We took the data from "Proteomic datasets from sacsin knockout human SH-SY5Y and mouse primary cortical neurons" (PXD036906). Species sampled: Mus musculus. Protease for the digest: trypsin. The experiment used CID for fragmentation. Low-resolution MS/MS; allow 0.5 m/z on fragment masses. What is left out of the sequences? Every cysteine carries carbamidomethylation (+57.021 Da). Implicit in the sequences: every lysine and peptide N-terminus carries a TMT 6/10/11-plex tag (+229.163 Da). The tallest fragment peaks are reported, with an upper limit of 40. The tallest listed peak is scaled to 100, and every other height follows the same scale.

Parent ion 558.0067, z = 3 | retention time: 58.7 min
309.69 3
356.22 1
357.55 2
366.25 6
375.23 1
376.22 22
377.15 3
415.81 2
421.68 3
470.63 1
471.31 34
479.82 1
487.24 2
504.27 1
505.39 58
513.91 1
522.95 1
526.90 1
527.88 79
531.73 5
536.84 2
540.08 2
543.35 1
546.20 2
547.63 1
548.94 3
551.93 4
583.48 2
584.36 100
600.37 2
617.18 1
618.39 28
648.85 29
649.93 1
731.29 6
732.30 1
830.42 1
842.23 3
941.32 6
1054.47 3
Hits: {"QEQVQVLIEK": "near certain"}
Modifications: only the fixed ones
Intensity explained: 91%
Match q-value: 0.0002
Residues the ladder does not order: Q1-Q5
Peaks accounted for:
y3^2+: 309.69
y4^2+: 366.25
y1: 376.22
y1 M+1: 377.15
y5^2+: 415.81
b5^2+: 421.68
b6^2+: 471.31
y2: 505.39
b7^2+: 527.88
prec-H2O^3+: 551.93
b8^2+: 584.36
y3: 618.39
b9^2+ or y9-H2O^2+: 648.85
y4: 731.29
y4 M+1: 732.30
b5: 842.23
b6: 941.32
b7: 1054.47